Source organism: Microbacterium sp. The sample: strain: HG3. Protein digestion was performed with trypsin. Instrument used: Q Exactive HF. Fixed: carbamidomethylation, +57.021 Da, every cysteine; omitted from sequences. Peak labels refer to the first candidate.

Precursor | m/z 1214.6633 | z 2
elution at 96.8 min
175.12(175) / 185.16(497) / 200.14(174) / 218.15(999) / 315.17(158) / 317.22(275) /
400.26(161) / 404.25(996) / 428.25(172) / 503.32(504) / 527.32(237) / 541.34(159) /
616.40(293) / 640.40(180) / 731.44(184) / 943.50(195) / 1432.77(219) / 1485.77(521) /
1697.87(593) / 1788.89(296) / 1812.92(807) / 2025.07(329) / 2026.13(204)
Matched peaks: y2 +AK = 218.15; y3 +V = 317.22; y4 +S = 404.25; y5 +V = 503.32; y6 +I = 616.40; y7 +D = 731.44; y9 +PD = 943.50; y13 = 1432.77; y16 +LQD = 1788.89; b6 = 527.32; b7 +L = 640.40; b16 = 1697.87; b17 +D = 1812.92; b19 +IV = 2025.07; y2-H2O = 200.14; a2 = 185.16; internal-SGGL = 315.17
Interpretation: LVSGGLLLQDADRFPDDIVSVAK
P(correct): 0.90
Modifications: none; Formula: C108H178N28O35; Monoisotopic mass: 2427.3009 Da; Precursor mass error: +4.6 ppm; Intensity explained: 83%; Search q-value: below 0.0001